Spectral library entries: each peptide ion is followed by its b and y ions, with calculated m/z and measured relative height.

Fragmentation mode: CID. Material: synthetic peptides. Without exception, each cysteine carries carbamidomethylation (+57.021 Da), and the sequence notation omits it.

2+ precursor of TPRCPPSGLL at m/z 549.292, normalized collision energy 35
996.5295(2) (y_9)
966.4825(7) (b_9)
899.4767(25) (y_8)
853.3985(45) (b_8)
796.3770(1) (b_7)
743.3756(1) (y_7)
709.3450(1) (b_6)
612.2922(8) (b_5)
583.3450(1) (y_6)
515.2395(1) (b_4)
498.7684(66) (y_9 2+)
486.2922(2) (y_5)
483.7449(100) (b_9 2+)
450.2420(3) (y_8 2+)
427.2029(67) (b_8 2+)
389.2395(1) (y_4)
355.2088(4) (b_3)
355.1761(4) (b_6 2+)
306.6497(1) (b_5 2+)
302.2074(1) (y_3)
245.1860(12) (y_2)
199.1077(8) (b_2)

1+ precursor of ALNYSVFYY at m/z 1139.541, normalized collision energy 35
1068.5037(1) (y_8)
958.4669(100) (b_8)
955.4196(4) (y_7)
841.3767(5) (y_6)
795.4036(39) (b_7)
678.3134(3) (y_5)
648.3351(17) (b_6)
591.2813(1) (y_4)
549.2667(2) (b_5)
492.2129(1) (y_3)
462.2347(5) (b_4)
345.1445(1) (y_2)

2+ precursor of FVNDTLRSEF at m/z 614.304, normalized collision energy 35
1080.5320(2) (y_9)
1062.5215(25) (b_9)
981.4636(90) (y_8)
933.4789(9) (b_8)
867.4207(20) (y_7)
846.4468(31) (b_7)
752.3937(20) (y_6)
690.3457(8) (b_6)
651.3461(24) (y_5)
577.2617(14) (b_5)
540.7697(7) (y_9 2+)
538.2620(28) (y_4)
531.7643(100) (b_9 2+)
491.2354(8) (y_8 2+)
476.2140(13) (b_4)
467.2431(2) (b_8 2+)
434.2140(1) (y_7 2+)
423.7271(4) (b_7 2+)
382.1609(7) (y_3)
361.1870(9) (b_3)
295.1288(3) (y_2)
247.1441(30) (b_2)

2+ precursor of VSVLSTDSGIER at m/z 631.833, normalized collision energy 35
1163.5902(1) (y_11)
1088.5470(3) (b_11)
1076.5582(5) (y_10)
977.4898(38) (y_9)
959.5044(7) (b_10)
864.4058(100) (y_8)
846.4203(7) (b_9)
789.3989(4) (b_8)
777.3737(41) (y_7)
702.3668(10) (b_7)
676.3260(26) (y_6)
587.3399(8) (b_6)
582.2988(4) (y_11 2+)
561.2991(19) (y_5)
538.7828(29) (y_10 2+)
489.2485(4) (y_9 2+)
486.2922(6) (b_5)
474.2671(15) (y_4)
417.2456(4) (y_3)
399.2602(21) (b_4)
389.1905(1) (y_7 2+)
304.1616(9) (y_2)
286.1761(12) (b_3)
187.1077(1) (b_2)

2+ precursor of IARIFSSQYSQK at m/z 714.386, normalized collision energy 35
1281.6586(76) (b_11)
1243.6429(1) (y_10)
1153.6000(81) (b_10)
1087.5419(24) (y_9)
1066.5680(99) (b_9)
974.4578(28) (y_8)
903.5047(100) (b_8)
827.3893(31) (y_7)
775.4461(25) (b_7)
740.3574(18) (y_6)
688.4141(25) (b_6)
657.8437(17) (y_11 2+)
653.3253(10) (y_5)
641.3329(6) (b_11 2+)
622.3251(16) (y_10 2+)
601.3820(46) (b_5)
577.3036(8) (b_10 2+)
544.2745(1) (y_9 2+)
533.7877(9) (b_9 2+)
525.2667(38) (y_4)
487.7325(1) (y_8 2+)
454.3136(12) (b_4)
452.2560(8) (b_8 2+)
388.2267(2) (b_7 2+)
370.6823(1) (y_6 2+)
362.2034(30) (y_3)
341.2296(18) (b_3)
275.1714(7) (y_2)

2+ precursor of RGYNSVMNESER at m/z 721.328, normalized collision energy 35
1285.5477(47) (y_11)
1267.5372(77) (b_11)
1228.5262(14) (y_10)
1138.4946(19) (b_10)
1065.4629(9) (y_9)
1051.4625(100) (b_9)
951.4200(17) (y_8)
922.4200(30) (b_8)
864.3880(18) (y_7)
808.3770(48) (b_7)
765.3196(20) (y_6)
677.3365(38) (b_6)
643.2775(1) (y_11 2+)
634.2791(13) (y_5)
634.2722(13) (b_11 2+)
578.2681(12) (b_5)
569.7509(2) (b_10 2+)
533.2351(3) (y_9 2+)
526.2349(6) (b_9 2+)
520.2361(8) (y_4)
491.2361(13) (b_4)
476.2137(1) (y_8 2+)
461.7136(1) (b_8 2+)
432.6976(3) (y_7 2+)
391.1936(67) (y_3)
383.1634(1) (y_6 2+)
377.1932(5) (b_3)
339.1719(2) (b_6 2+)
304.1616(4) (y_2)
214.1299(1) (b_2)

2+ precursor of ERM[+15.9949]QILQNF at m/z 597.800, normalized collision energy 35
1065.5510(1) (y_8)
1029.5146(4) (b_8)
915.4717(95) (b_7)
909.4499(8) (y_7)
787.4131(89) (b_6)
762.4145(3) (y_6)
674.3290(100) (b_5)
634.3559(7) (y_5)
561.2449(10) (b_4)
533.2791(5) (y_8 2+)
521.2719(79) (y_4)
515.2609(82) (b_8 2+)
458.2395(11) (b_7 2+)
433.1864(4) (b_3)
408.1878(49) (y_3)
394.2102(3) (b_6 2+)
286.1510(5) (b_2)
281.1261(5) (b_4 2+)
280.1292(59) (y_2)
166.0863(1) (y_1)

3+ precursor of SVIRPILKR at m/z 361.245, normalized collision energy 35
779.5138(1) (b_7)
666.4297(1) (b_6)
626.4348(1) (y_5)
553.3456(1) (b_5)
529.3820(1) (y_4)
497.8478(2) (y_8 2+)
456.2929(1) (b_4)
454.3080(1) (b_8 2+)
448.3136(100) (y_7 2+)
416.2980(1) (y_3)
391.7716(3) (y_6 2+)
390.2605(1) (b_7 2+)
333.7185(1) (b_6 2+)
313.7210(1) (y_5 2+)
303.2139(1) (y_2)
300.1918(1) (b_3)
277.1765(1) (b_5 2+)
265.1947(1) (y_4 2+)
228.6501(1) (b_4 2+)
208.6526(1) (y_3 2+)
187.1077(5) (b_2)
175.1190(1) (y_1)
152.1106(1) (y_2 2+)

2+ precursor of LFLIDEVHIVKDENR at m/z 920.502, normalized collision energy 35
1665.8846(11) (b_14)
1579.8439(8) (y_13)
1551.8417(13) (b_13)
1466.7598(16) (y_12)
1422.7991(25) (b_12)
1353.6757(37) (y_11)
1307.7722(27) (b_11)
1238.6488(48) (y_10)
1179.6772(51) (b_10)
1109.6062(43) (y_9)
1080.6088(53) (b_9)
1010.5378(100) (y_8)
967.5247(43) (b_8)
873.4789(66) (y_7)
863.9598(56) (y_14 2+)
833.4460(32) (b_14 2+)
830.4658(43) (b_7)
790.4255(77) (y_13 2+)
776.4245(22) (b_13 2+)
760.3948(97) (y_6)
733.8835(34) (y_12 2+)
731.3974(19) (b_6)
711.9032(39) (b_12 2+)
677.3415(20) (y_11 2+)
661.3264(57) (y_5)
654.3897(9) (b_11 2+)
602.3548(11) (b_5)
590.3422(13) (b_10 2+)
555.3067(8) (y_9 2+)
540.8080(18) (b_9 2+)
533.2314(26) (y_4)
487.3279(9) (b_4)
484.2660(2) (b_8 2+)
418.2045(39) (y_3)
374.2438(25) (b_3)
289.1619(14) (y_2)
261.1598(4) (b_2)

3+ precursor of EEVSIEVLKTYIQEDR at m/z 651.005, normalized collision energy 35
1821.9592(1) (y_15)
1291.6780(1) (b_11)
1165.6212(1) (y_9)
1128.6146(1) (b_10)
1052.5371(1) (y_8)
1027.5670(1) (b_9)
924.4421(8) (y_7)
911.4833(1) (y_15 2+)
899.4720(1) (b_8)
888.9487(1) (b_15 2+)
846.9620(29) (y_14 2+)
831.4352(1) (b_14 2+)
823.3945(6) (y_6)
797.4278(59) (y_13 2+)
786.3880(1) (b_7)
766.9139(1) (b_13 2+)
753.9117(27) (y_12 2+)
702.8847(1) (b_12 2+)
697.3698(100) (y_11 2+)
687.3196(1) (b_6)
660.3311(44) (y_5)
632.8484(34) (y_10 2+)
583.3142(28) (y_9 2+)
558.2770(1) (b_5)
547.2471(33) (y_4)
526.7722(18) (y_8 2+)
514.2871(1) (b_9 2+)
462.7247(2) (y_7 2+)
445.1929(1) (b_4)
419.1885(8) (y_3)
412.2009(4) (y_6 2+)
358.1609(1) (b_3)
330.6692(8) (y_5 2+)
290.1459(3) (y_2)
274.1272(2) (y_4 2+)
259.0925(1) (b_2)

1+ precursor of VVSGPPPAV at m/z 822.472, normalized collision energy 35
723.4036(2) (y_8)
705.3930(34) (b_8)
634.3559(1) (b_7)
624.3351(40) (y_7)
537.3031(39) (y_6)
480.2816(100) (y_5)
440.2504(2) (b_5)
383.2289(34) (y_4)
343.1976(1) (b_4)
286.1761(5) (y_3)

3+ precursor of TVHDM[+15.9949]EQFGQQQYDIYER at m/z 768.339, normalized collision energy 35
1446.6648(1) (y_11)
1445.6115(1) (b_12)
1317.5529(5) (b_11)
1299.5964(6) (y_10)
1242.5750(3) (y_9)
1189.4943(25) (b_10)
1114.5164(28) (y_8)
1101.4814(4) (y_17 2+)
1064.9495(15) (b_17 2+)
1061.4357(16) (b_9)
1051.9473(6) (y_16 2+)
1004.4142(34) (b_8)
1000.4282(18) (b_16 2+)
986.4578(59) (y_7)
983.4178(5) (y_15 2+)
925.9044(2) (y_14 2+)
918.8965(25) (b_15 2+)
862.3545(41) (b_14 2+)
858.3992(100) (y_6)
857.3458(31) (b_7)
852.3867(3) (y_13 2+)
804.8410(23) (b_13 2+)
787.8654(9) (y_12 2+)
729.2872(9) (b_6)
723.8361(93) (y_11 2+)
723.3093(93) (b_12 2+)
695.3359(56) (y_5)
659.2800(50) (b_11 2+)
650.3018(41) (y_10 2+)
621.7911(14) (y_9 2+)
600.2446(8) (b_5)
595.2507(34) (b_10 2+)
580.3090(17) (y_4)
557.7618(15) (y_8 2+)
531.2215(10) (b_9 2+)
502.7108(6) (b_8 2+)
493.7325(8) (y_7 2+)
467.2249(63) (y_3)
453.2092(6) (b_4)
429.7032(6) (y_6 2+)
429.1765(6) (b_7 2+)
365.1472(1) (b_6 2+)
348.1716(1) (y_5 2+)
338.1823(3) (b_3)
304.1616(6) (y_2)
234.1161(1) (y_3 2+)
227.1082(1) (b_4 2+)

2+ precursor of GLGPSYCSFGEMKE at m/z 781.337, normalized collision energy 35
1414.6130(1) (b_13)
1391.5607(4) (y_12)
1334.5392(3) (y_11)
1286.5181(10) (b_12)
1237.4863(2) (y_10)
1155.4775(7) (b_11)
1150.4543(8) (y_9)
1026.4349(2) (b_10)
987.3911(18) (y_8)
969.4135(5) (b_9)
827.3604(11) (y_7)
822.3451(1) (b_8)
752.8260(15) (y_13 2+)
740.3284(6) (y_6)
735.3130(5) (b_7)
707.8101(3) (b_13 2+)
696.2839(100) (y_12 2+)
667.7732(48) (y_11 2+)
619.2468(1) (y_10 2+)
593.2599(11) (y_5)
575.2824(4) (b_6)
536.2385(2) (y_4)
494.1992(1) (y_8 2+)
414.1838(1) (y_7 2+)
412.2191(1) (b_5)
407.1959(9) (y_3)
325.1870(1) (b_4)
276.1554(4) (y_2)
228.1343(1) (b_3)